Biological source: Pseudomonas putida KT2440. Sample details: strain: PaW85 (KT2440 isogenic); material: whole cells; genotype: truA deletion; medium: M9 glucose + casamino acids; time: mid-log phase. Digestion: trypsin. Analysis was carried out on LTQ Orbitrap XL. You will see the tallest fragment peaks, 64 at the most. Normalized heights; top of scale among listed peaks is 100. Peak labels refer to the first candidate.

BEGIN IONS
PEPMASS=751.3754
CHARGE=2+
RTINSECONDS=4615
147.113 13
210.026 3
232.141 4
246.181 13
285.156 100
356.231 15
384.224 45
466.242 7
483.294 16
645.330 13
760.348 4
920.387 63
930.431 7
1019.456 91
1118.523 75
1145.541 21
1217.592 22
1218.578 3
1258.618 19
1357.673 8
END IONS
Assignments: [(232.141, "y2 +GR"), (645.330, "y6"), (920.387, "y8 +C[Carbamidomethyl]D"), (1019.456, "y9 +V"), (1118.523, "y10 +V"), (1217.592, "y11 +V"), (285.156, "b3 +VGQ"), (384.224, "b4 +V"), (483.294, "b5 +V"), (356.231, "a4")]
Ranked matches: {"VGQVVVC[Carbamidomethyl]DQGEVGR": "99%"}
Modifications: carbamidomethylation on C7
Precursor error: +0.5 ppm
Intensity explained: 82%
Taxon: Pseudomonas putida
Measured neutral mass: 1500.736 Da
Residues whose order the peaks leave open: V1-Q3, C7-D8, Q9-V12, G13-R14